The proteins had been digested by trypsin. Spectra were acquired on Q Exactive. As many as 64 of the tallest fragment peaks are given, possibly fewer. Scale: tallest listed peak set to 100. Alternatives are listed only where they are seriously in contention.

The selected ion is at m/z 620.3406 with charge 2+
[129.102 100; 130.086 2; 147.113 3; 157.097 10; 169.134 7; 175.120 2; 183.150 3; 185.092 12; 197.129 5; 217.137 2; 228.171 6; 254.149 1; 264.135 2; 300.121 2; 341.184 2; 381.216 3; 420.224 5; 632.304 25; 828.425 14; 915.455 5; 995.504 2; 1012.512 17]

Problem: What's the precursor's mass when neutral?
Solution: (m/z − 1.00728) × 2 = 1238.667 Da.

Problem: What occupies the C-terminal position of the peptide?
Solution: K (lysine).

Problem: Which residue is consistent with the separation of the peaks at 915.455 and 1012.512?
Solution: The separation is 97.057, consistent with proline (P) at residue mass 97.053.

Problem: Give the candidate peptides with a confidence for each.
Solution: VKPSPVPDSWK
Certainty: 99%

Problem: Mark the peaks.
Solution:
ion	m/z
y1	147.113
y3	420.224
y5	632.304
y7	828.425
y8	915.455
y9	1012.512
b2	228.171
y1-H2O	129.102
y1-NH3	130.086
int. PDS	300.121
int. PSPV	381.216